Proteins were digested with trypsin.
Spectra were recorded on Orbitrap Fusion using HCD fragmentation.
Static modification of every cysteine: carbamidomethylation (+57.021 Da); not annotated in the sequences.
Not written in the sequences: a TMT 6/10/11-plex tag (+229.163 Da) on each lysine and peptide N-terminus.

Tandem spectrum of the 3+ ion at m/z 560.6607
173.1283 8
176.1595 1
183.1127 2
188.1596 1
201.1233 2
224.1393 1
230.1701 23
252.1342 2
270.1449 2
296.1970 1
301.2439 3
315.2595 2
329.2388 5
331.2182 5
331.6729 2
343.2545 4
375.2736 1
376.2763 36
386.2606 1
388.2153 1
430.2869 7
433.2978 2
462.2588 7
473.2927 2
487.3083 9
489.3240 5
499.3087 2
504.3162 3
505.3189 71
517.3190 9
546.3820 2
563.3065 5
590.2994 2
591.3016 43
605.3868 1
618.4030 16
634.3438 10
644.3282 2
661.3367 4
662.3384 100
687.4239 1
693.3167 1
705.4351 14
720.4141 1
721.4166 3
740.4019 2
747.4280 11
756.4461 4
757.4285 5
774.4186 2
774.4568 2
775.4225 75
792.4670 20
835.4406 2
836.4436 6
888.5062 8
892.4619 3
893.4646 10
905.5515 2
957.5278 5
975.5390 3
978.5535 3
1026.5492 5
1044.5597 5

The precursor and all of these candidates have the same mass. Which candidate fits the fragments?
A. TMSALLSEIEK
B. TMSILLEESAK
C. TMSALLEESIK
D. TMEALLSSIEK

D
Matched b and y fragment ions: 5 for A, 3 for B, 5 for C and 13 for D.

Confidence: confident, 99%
Peak identities: LS-CO internal = 173.1283, LS-H2O internal = 183.1127, LS internal = 201.1233, intact tag = 230.1701, b1 = 331.2182, y1 = 376.2763, b2 = 462.2588, y2-H2O = 487.3083, y2 = 505.3189, a3 = 563.3065, b3 = 591.3016, y3 = 618.4030, a4 = 634.3438, b4-H2O = 644.3282, b4 = 662.3384, y4-H2O = 687.4239, y4 = 705.4351, a5 = 747.4280, y5-H2O = 774.4568, b5 = 775.4225, y5 = 792.4670, b6 = 888.5062, y6 = 905.5515, b7-H2O = 957.5278, b7 = 975.5390, b8-H2O = 1044.5597